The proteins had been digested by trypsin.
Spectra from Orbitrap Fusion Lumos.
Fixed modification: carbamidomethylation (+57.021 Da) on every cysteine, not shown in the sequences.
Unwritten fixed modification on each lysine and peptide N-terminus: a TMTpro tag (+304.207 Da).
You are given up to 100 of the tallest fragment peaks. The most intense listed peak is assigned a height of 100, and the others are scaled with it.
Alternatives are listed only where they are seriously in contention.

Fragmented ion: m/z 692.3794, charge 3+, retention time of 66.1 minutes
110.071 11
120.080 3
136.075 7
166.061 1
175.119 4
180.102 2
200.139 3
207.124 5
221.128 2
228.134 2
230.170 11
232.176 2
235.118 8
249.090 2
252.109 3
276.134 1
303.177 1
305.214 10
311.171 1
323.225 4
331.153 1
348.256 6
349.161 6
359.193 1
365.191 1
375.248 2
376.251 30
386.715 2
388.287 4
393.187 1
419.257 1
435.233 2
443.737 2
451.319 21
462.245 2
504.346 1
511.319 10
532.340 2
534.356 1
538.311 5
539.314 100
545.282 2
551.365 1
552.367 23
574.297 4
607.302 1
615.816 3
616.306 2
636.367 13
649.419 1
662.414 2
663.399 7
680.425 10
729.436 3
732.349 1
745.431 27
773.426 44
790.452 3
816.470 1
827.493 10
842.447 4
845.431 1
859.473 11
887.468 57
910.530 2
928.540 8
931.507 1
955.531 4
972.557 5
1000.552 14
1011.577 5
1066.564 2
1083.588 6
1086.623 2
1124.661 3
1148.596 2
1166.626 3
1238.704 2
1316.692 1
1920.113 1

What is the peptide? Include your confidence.
AYPHNLM[+15.9949]TFQTK
Certainty: 99%
Also possible: nothing close

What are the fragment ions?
[(110.071, "imm. H"), (120.080, "imm. F"), (136.075, "imm. Y"), (200.139, "int(NL-28)"), (207.124, "int(PH-28)"), (228.134, "int(NL)"), (235.118, "int(PH)"), (249.090, "int(M[+15.9949]T)"), (252.109, "int(HN)"), (276.134, "int(FQ)"), (305.214, "whole tag"), (348.256, "a1"), (349.161, "int(PHN)"), (365.191, "int(HNL)"), (376.251, "b1"), (435.233, "b5-18^2"), (451.319, "y1"), (462.245, "int(PHNL)"), (511.319, "a2"), (534.356, "y2-18"), (539.314, "b2"), (552.367, "y2"), (574.297, "b7^2"), (615.816, "b8-18^2"), (616.306, "b8-17^2"), (636.367, "b3"), (662.414, "y3-18"), (663.399, "y3-17"), (680.425, "y3"), (745.431, "a4"), (773.426, "b4"), (827.493, "y4"), (859.473, "a5"), (887.468, "b5"), (910.530, "y5-18"), (928.540, "y5"), (972.557, "a6"), (1000.552, "b6"), (1011.577, "y6-64"), (1083.588, "b7-64"), (1124.661, "y7-64"), (1238.704, "y8-64")]

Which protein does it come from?
Translocating chain-associated membrane protein 1 (Tram1, Q91V04), residues 155 to 166.